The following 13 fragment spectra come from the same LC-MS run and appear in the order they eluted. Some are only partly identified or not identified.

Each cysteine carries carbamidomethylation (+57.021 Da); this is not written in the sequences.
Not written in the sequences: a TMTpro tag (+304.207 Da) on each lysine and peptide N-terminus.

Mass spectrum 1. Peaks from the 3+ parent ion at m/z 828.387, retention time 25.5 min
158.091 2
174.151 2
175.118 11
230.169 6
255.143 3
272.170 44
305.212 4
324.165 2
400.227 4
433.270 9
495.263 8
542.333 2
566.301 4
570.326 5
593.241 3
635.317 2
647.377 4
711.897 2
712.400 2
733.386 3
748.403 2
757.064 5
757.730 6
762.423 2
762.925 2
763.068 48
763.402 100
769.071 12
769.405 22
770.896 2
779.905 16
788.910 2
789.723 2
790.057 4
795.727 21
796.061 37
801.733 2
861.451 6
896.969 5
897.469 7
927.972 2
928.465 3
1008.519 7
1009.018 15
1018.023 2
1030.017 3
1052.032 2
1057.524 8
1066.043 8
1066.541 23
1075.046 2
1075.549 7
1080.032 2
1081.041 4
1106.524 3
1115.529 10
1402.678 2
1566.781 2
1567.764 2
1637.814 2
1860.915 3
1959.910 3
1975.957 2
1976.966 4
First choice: QHYQKETES[+79.9663]APGS[+79.9663]PR
Confidence in the match: 0.95
Molecular formula: C88[13C]14H163N25[15N]4O38P2
Observed mass: 2482.139 Da
Matched peaks: 175.12 is y1 | 272.17 is y2 | 593.24 is y5 | 433.27 is b1 | 570.33 is b2 | 733.39 is b3 | 861.45 is b4 | 647.38 is b5^2 | 711.90 is b6^2 | 762.42 is b7^2 | 158.09 is y1-NH3 | 255.14 is y2-NH3 | 495.26 is y5-H3PO4 | 566.30 is y6-H3PO4 | 896.97 is b10-H3PO4^2 | 542.33 is a2 | 795.73 is prec-H3PO4^3 | 305.21 is whole tag | 712.40 is b6^2 M+1 | 762.93 is b7^2 M+1 | 796.06 is prec-H3PO4^3 M+1 | 897.47 is b10-H3PO4^2 M+1

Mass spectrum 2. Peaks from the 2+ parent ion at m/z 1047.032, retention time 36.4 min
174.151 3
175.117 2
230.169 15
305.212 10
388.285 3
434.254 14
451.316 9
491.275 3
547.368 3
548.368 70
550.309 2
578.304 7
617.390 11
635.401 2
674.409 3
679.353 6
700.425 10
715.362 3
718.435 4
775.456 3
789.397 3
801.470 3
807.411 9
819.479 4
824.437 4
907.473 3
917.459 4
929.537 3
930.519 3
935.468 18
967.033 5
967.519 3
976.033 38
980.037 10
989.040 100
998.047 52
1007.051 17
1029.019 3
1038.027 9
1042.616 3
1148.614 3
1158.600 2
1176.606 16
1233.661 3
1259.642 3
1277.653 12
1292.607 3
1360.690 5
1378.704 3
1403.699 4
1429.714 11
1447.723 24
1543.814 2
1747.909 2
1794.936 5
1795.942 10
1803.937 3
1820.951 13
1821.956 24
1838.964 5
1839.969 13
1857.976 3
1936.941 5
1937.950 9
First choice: EGSTQQLQTTS[+79.9663]PK
Confidence in the match: 0.99
Molecular formula: C73[13C]14H148N19[15N]4O33P
Observed mass: 2092.049 Da
Matched peaks: 451.32 is y1 | 548.37 is y2 | 715.36 is y3 | 917.46 is y5 | 1158.60 is y7 | 434.25 is b1 | 491.28 is b2 | 578.30 is b3 | 679.35 is b4 | 807.41 is b5 | 935.47 is b6 | 1176.61 is b8 | 1277.65 is b9 | 1378.70 is b10 | 617.39 is y3-H3PO4 | 718.44 is y4-H3PO4 | 819.48 is y5-H3PO4 | 789.40 is b5-H2O | 1259.64 is b9-H2O | 1360.69 is b10-H2O | 1447.72 is b11-H3PO4 | 550.31 is a3 | 907.47 is a6 | 1148.61 is a8 | 998.05 is prec-H3PO4^2 | 1038.03 is prec-H2O^2 | 305.21 is whole tag

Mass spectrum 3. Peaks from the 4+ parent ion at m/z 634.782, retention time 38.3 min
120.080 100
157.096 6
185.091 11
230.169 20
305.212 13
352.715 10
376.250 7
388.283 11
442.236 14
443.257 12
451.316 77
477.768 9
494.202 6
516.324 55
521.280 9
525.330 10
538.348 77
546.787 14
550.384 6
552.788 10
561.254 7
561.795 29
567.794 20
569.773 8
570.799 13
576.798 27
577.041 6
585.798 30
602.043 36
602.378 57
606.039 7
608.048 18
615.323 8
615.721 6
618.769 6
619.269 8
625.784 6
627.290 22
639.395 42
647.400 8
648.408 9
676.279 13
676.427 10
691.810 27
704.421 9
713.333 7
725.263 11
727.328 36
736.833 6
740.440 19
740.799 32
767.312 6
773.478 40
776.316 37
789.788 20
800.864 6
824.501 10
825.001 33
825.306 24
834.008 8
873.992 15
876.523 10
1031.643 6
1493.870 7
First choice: RTHS[+79.9663]DAS[+79.9663]DDEAFTTSK
Confidence in the match: 0.90
Could also be: RT[+79.9663]HSDAS[+79.9663]DDEAFTTSK 0.05
Molecular formula: C87[13C]14H162N24[15N]4O43P2
Observed mass: 2535.099 Da
Matched peaks (top candidate): 451.32 is y1 | 538.35 is y2 | 639.40 is y3 | 740.44 is y4 | 725.26 is b9^2 | 789.79 is b10^2 | 825.31 is b11^2 | 442.24 is b5-H3PO4^2 | 561.25 is b7-H3PO4^2 | 618.77 is b8-H3PO4^2 | 676.28 is b9-H3PO4^2 | 740.80 is b10-H3PO4^2 | 776.32 is b11-H3PO4^2 | 120.08 is imm(F) | 305.21 is whole tag | 619.27 is b8-H3PO4^2 M+1

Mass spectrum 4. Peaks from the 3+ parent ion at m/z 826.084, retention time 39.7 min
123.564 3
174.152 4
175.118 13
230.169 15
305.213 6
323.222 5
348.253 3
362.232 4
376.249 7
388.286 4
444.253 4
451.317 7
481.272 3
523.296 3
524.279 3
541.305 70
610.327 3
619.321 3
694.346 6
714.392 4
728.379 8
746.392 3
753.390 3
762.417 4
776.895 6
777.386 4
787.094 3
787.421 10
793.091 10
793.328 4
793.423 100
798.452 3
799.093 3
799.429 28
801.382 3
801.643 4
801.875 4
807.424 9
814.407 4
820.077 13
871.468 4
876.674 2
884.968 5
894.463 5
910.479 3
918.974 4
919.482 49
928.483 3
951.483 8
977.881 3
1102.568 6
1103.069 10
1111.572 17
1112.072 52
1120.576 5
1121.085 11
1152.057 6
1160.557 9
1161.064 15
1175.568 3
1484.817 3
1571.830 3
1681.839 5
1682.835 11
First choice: ACTGLSGPGSGSKS[+79.9663]PPATR
Confidence in the match: 0.98
Molecular formula: C88[13C]14H173N26[15N]4O36PS
Observed mass: 2475.230 Da
Matched peaks: 175.12 is y1 | 444.25 is y4 | 541.31 is y5 | 376.25 is b1 | 694.35 is b4 | 807.42 is b5 | 894.46 is b6 | 951.48 is b7 | 884.97 is b13^2 | 523.30 is y5-H2O | 524.28 is y5-NH3 | 610.33 is y6-H3PO4 | 714.39 is y12-H3PO4^2 | 1571.83 is y14-H3PO4 | 871.47 is y16-H3PO4^2 | 919.48 is b14-H3PO4^2 | 1102.57 is b18-H3PO4^2 | 348.25 is a1 | 793.42 is prec-H3PO4^3 | 820.08 is prec-H2O^3 | 305.21 is whole tag | 1103.07 is b18-H3PO4^2 M+1

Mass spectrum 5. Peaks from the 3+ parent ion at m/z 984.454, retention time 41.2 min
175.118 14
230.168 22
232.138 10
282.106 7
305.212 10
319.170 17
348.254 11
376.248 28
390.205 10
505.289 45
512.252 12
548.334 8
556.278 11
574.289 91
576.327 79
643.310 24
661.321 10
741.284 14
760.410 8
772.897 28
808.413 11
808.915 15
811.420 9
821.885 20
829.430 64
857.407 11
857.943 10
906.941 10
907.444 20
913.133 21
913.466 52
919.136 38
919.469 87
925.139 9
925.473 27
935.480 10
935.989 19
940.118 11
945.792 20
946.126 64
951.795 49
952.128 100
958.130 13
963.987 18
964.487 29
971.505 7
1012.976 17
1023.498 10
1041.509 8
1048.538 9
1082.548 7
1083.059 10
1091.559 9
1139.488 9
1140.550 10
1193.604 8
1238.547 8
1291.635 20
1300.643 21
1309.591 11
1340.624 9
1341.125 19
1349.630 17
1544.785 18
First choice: AEAPSS[+79.9663]PDVAPAGKEDS[+79.9663]PSASGR
Confidence in the match: 0.98
Molecular formula: C105[13C]14H195N29[15N]4O49P2
Observed mass: 2950.340 Da
Matched peaks: 175.12 is y1 | 232.14 is y2 | 319.17 is y3 | 390.21 is y4 | 574.29 is y6 | 741.28 is y7 | 821.89 is y13^2 | 857.41 is y14^2 | 906.94 is y15^2 | 1012.98 is y17^2 | 376.25 is b1 | 505.29 is b2 | 576.33 is b3 | 760.41 is b5 | 1139.49 is b8 | 1238.55 is b9 | 1309.59 is b10 | 556.28 is y6-H2O | 643.31 is y7-H3PO4 | 1544.79 is y13-H3PO4 | 772.90 is y13-H3PO4^2 | 808.41 is y14-H3PO4^2 | 857.94 is y15-H3PO4^2 | 963.99 is y17-H3PO4^2 | 829.43 is b6-H3PO4 | 1041.51 is b8-H3PO4 | 1140.55 is b17-H3PO4^2 | 348.25 is a1 | 548.33 is a3 | 951.80 is prec-H3PO4^3 | 305.21 is whole tag | 808.92 is y14-H3PO4^2 M+1 | 907.44 is y15^2 M+1 | 952.13 is prec-H3PO4^3 M+1 | 964.49 is y17-H3PO4^2 M+1

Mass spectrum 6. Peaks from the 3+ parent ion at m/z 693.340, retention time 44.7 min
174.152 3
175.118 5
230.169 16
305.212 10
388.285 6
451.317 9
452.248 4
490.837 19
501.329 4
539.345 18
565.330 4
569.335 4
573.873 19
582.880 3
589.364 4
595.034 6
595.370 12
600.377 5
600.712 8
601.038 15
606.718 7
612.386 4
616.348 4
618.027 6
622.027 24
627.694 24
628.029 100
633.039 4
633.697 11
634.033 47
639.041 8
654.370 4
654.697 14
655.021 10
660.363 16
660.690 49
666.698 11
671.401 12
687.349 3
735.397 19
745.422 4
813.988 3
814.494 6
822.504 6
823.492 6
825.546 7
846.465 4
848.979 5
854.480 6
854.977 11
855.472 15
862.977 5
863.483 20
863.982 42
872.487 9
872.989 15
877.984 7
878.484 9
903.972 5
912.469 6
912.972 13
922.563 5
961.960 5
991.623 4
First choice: RQSS[+79.9663]S[+79.9663]RFNLSK
Confidence in the match: 0.30
Could also be: RQS[+79.9663]SS[+79.9663]RFNLSK 0.20; RQSS[+79.9663]SRFNLS[+79.9663]K 0.15; RQS[+79.9663]SSRFNLS[+79.9663]K 0.10; anything else 0.25
Observed mass: 2076.998 Da
Matched peaks (top candidate): 451.32 is y1 | 589.36 is b2 | 569.34 is y7-H3PO4^2 | 745.42 is b4-H3PO4 | 660.69 is prec-H3PO4^3 | 687.35 is prec-H2O^3 | 305.21 is whole tag

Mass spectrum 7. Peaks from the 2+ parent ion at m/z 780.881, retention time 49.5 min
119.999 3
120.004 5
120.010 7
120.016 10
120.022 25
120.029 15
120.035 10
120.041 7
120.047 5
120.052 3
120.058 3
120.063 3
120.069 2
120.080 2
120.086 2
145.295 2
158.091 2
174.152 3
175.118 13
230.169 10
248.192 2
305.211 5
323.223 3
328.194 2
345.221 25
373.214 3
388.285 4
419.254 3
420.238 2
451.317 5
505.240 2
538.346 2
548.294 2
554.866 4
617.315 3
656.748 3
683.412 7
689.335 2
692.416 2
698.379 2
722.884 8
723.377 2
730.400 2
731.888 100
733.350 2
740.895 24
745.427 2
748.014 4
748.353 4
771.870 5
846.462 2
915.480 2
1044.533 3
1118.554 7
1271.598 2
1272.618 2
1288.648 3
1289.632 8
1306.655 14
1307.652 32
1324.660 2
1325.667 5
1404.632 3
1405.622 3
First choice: NES[+79.9663]LTATDGLR
Confidence in the match: 0.98
Molecular formula: C55[13C]7H107N16[15N]2O26P
Observed mass: 1559.747 Da
Matched peaks: 175.12 is y1 | 345.22 is y3 | 846.46 is y8 | 419.25 is b1 | 548.29 is b2 | 158.09 is y1-NH3 | 328.19 is y3-NH3 | 915.48 is y9-H3PO4 | 617.32 is b3-H3PO4 | 730.40 is b4-H3PO4 | 1118.55 is b8-H3PO4 | 1288.65 is b10-H3PO4 | 731.89 is prec-H3PO4^2 | 771.87 is prec-H2O^2 | 305.21 is whole tag

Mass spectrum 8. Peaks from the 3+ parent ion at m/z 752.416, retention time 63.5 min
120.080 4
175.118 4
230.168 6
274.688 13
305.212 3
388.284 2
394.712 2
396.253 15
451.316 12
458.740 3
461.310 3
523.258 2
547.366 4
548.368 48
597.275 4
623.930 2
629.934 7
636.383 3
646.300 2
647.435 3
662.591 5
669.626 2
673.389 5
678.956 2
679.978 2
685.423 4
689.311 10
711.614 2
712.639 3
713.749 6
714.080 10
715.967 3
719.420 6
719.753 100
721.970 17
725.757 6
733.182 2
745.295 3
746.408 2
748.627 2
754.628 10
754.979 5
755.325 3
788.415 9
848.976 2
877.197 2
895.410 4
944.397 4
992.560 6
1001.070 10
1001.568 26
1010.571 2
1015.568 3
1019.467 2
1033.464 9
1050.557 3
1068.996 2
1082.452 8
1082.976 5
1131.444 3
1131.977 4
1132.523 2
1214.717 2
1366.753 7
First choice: RPDDVPLSLS[+79.9663]PSKR
Confidence in the match: 0.70
Could also be: RPDDVPLS[+79.9663]LSPSKR 0.15
Observed mass: 2254.226 Da
Matched peaks (top candidate): 175.12 is y1 | 396.25 is y4^2 | 461.31 is b1 | 673.39 is b3 | 788.42 is b4 | 394.71 is b4^2 | 685.42 is y10-H3PO4^2 | 848.98 is y13-H3PO4^2 | 1366.75 is b10-H3PO4 | 719.75 is prec-H3PO4^3 | 746.41 is prec-H2O^3 | 305.21 is whole tag

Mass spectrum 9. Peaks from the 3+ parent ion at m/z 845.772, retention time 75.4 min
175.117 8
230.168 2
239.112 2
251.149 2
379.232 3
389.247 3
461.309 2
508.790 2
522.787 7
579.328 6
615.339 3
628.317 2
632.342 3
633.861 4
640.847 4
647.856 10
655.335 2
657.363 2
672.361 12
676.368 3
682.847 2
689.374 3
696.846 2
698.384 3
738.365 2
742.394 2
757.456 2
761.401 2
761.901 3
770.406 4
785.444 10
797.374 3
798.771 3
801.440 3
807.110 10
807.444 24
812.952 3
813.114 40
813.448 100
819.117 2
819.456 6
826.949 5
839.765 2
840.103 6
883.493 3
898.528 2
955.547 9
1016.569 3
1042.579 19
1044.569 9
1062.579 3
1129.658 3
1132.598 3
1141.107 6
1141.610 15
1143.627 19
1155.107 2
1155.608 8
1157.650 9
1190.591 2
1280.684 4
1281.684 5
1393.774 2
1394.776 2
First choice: RQVS[+79.9663]ASELHTSGILGPETLR
Confidence in the match: 0.95
Molecular formula: C99[13C]7H181N30[15N]2O37P
Observed mass: 2534.294 Da
Matched peaks: 175.12 is y1 | 389.25 is y3 | 615.34 is y5 | 672.36 is y6 | 785.44 is y7 | 898.53 is y8 | 955.55 is y9 | 1042.58 is y10 | 1143.63 is y11 | 1280.68 is y12 | 640.85 is y12^2 | 1393.77 is y13 | 761.90 is y14^2 | 461.31 is b1 | 628.32 is b8^2 | 696.85 is b9^2 | 655.34 is y6-NH3 | 757.46 is b4-H3PO4 | 379.23 is b4-H3PO4^2 | 1044.57 is b7-H3PO4 | 522.79 is b7-H3PO4^2 | 1157.65 is b8-H3PO4 | 579.33 is b8-H3PO4^2 | 647.86 is b9-H3PO4^2 | 698.38 is b10-H3PO4^2 | 738.37 is b10-H2O^2 | 770.41 is b12-H3PO4^2 | 826.95 is b13-H3PO4^2 | 883.49 is b14-H3PO4^2 | 813.11 is prec-H3PO4^3 | 839.77 is prec-H2O^3 | 840.10 is prec-NH3^3 | 239.11 is int(HT) | 251.15 is int(LH) | 813.45 is prec-H3PO4^3 M+1 | 1281.68 is y12 M+1 | 1394.78 is y13 M+1

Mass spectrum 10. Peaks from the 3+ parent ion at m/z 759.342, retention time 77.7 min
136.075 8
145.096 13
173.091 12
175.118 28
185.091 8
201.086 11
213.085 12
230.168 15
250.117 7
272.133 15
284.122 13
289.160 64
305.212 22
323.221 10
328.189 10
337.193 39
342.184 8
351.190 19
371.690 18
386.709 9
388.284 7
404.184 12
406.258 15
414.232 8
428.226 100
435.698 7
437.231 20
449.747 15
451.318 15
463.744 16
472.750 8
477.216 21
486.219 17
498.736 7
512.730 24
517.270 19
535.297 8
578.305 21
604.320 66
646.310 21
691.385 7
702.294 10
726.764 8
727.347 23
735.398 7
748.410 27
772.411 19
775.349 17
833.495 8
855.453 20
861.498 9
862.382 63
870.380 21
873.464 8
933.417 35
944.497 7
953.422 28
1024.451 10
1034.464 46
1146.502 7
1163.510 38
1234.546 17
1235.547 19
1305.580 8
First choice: TES[+79.9663]PATAAETASEELDNR
Confidence in the match: 0.99
Molecular formula: C83[13C]7H148N23[15N]2O41P
Observed mass: 2275.004 Da
Matched peaks: 175.12 is y1 | 289.16 is y2 | 404.18 is y3 | 517.27 is y4 | 646.31 is y5 | 775.35 is y6 | 862.38 is y7 | 933.42 is y8 | 1034.46 is y9 | 1163.51 is y10 | 1234.55 is y11 | 1305.58 is y12 | 406.26 is b1 | 535.30 is b2 | 702.29 is b3 | 870.38 is b5 | 272.13 is y2-NH3 | 604.32 is b3-H3PO4 | 772.41 is b5-H3PO4 | 873.46 is b6-H3PO4 | 953.42 is b6-H2O | 944.50 is b7-H3PO4 | 1024.45 is b7-H2O | 145.10 is int(AT-CO) | 173.09 is int(AT) | 201.09 is int(AE) | 305.21 is whole tag | 1235.55 is y11 M+1

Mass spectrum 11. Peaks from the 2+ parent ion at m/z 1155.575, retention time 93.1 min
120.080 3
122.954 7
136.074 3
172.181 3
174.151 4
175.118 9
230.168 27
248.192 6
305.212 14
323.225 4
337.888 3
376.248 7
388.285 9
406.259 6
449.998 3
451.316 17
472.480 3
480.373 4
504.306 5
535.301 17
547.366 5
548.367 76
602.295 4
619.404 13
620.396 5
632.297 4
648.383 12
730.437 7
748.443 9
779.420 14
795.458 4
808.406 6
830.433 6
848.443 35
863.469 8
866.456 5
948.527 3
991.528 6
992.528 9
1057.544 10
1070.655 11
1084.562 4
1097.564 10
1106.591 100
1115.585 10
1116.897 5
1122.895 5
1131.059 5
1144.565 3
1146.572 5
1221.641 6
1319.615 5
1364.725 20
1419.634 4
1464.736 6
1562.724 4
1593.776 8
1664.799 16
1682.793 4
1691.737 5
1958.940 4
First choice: TEIMS[+79.9663]PLYQDEAPK
Confidence in the match: 0.99
Molecular formula: C87[13C]14H163N18[15N]4O34PS
Observed mass: 2309.135 Da
Matched peaks: 451.32 is y1 | 548.37 is y2 | 619.40 is y3 | 748.44 is y4 | 863.47 is y5 | 991.53 is y6 | 1364.73 is y9 | 406.26 is b1 | 535.30 is b2 | 648.38 is b3 | 779.42 is b4 | 1319.62 is b8 | 1691.74 is b11 | 730.44 is y4-H2O | 848.44 is b5-H3PO4 | 1221.64 is b8-H3PO4 | 1464.74 is b10-H3PO4 | 1593.78 is b11-H3PO4 | 1664.80 is b12-H3PO4 | 1106.59 is prec-H3PO4^2 | 1146.57 is prec-H2O^2 | 136.07 is imm(Y) | 305.21 is whole tag

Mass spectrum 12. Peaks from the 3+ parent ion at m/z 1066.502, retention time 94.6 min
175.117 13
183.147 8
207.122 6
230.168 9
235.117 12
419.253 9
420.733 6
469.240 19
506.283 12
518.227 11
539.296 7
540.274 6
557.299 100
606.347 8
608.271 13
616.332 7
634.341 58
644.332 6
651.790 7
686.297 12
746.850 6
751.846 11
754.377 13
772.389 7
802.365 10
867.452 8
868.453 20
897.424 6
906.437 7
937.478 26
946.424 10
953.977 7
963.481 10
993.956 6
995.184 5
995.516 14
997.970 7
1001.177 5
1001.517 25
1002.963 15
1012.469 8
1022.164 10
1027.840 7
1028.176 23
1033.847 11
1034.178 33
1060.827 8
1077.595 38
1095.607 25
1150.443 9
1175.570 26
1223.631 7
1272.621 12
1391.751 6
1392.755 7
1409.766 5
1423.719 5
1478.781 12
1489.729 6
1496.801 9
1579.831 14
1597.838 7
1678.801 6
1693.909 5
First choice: NSQPHS[+79.9663]PT[+79.9663]SSLTSGGSLPLLQSPPSTR
Confidence in the match: 0.80
Could also be: NSQPHS[+79.9663]PTS[+79.9663]SLTSGGSLPLLQSPPSTR 0.15
Observed mass: 3196.484 Da
Matched peaks (top candidate): 175.12 is y1 | 557.30 is y5 | 644.33 is y6 | 772.39 is y7 | 1095.61 is y10 | 1409.77 is y14 | 1496.80 is y15 | 1597.84 is y16 | 419.25 is b1 | 506.28 is b2 | 634.34 is b3 | 868.45 is b5 | 518.23 is b6^2 | 540.27 is y5-NH3 | 754.38 is y7-H2O | 867.45 is y8-H2O | 1077.60 is y10-H2O | 1391.75 is y14-H2O | 1478.78 is y15-H2O | 1579.83 is y16-H2O | 1693.91 is y17-NH3 | 616.33 is b3-H2O | 937.48 is b6-H3PO4 | 469.24 is b6-H3PO4^2 | 608.27 is b8-H3PO4^2 | 651.79 is b9-H3PO4^2 | 751.85 is b11-H3PO4^2 | 802.37 is b12-H3PO4^2 | 946.42 is b16-H3PO4^2 | 1002.96 is b17-H3PO4^2 | 606.35 is a3 | 1033.85 is prec-H3PO4^3 | 1060.83 is prec-NH3^3 | 207.12 is int(PH-CO) | 235.12 is int(PH) | 1034.18 is prec-H3PO4^3 M+1 | 1392.76 is y14-H2O M+1

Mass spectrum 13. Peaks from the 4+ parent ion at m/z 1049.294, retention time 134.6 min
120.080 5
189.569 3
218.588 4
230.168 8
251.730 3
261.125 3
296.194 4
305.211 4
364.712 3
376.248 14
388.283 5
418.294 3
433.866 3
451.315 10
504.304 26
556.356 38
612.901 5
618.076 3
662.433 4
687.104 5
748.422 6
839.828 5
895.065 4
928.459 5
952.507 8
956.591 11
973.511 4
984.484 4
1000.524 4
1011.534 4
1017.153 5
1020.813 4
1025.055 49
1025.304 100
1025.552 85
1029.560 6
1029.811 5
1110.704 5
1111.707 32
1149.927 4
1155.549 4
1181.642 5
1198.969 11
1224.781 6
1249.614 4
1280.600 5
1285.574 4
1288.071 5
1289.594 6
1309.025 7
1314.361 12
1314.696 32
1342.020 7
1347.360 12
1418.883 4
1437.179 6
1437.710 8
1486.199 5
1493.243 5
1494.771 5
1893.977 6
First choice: AQPFGFIDS[+79.9663]DTDAEEERIPATPVVIPMKK
Confidence in the match: 0.50
Could also be: AQPFGFIDSDTDAEEERIPAT[+79.9663]PVVIPMKK 0.20; AQPFGFIDSDT[+79.9663]DAEEERIPATPVVIPMKK 0.15
Observed mass: 4193.147 Da
Matched peaks (top candidate): 451.32 is y1 | 1111.71 is y4 | 556.36 is y4^2 | 1224.78 is y5 | 612.90 is y5^2 | 662.43 is y6^2 | 895.07 is y11^2 | 376.25 is b1 | 504.30 is b2 | 748.42 is b4 | 952.51 is b6 | 1493.24 is b25-H3PO4^2 | 296.19 is int(PVV) | 120.08 is imm(F) | 305.21 is whole tag

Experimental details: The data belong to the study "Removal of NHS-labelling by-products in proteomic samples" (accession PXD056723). Organisms in this study: Homo sapiens and Bos taurus. Tryptic digests labelled with TMTpro, quenched/treated with Tris, hydroxylamine or methylamine (or methanol, ammonium hydroxide for protein mix, 3 h); channels pooled and phosphopeptides enriched with magnetic Zr IMAC beads; LC-MS/MS on Orbitrap Ascend. Recorded for this sample: strain: Expi293; material: cell line tryptic peptides; treatment: pooled quench conditions; extract: phosphopeptide enriched (Zr IMAC); pooled channels: Tris, hydroxylamine, methylamine quench. Digested with trypsin. Instrument = Orbitrap Ascend; fragmentation = HCD.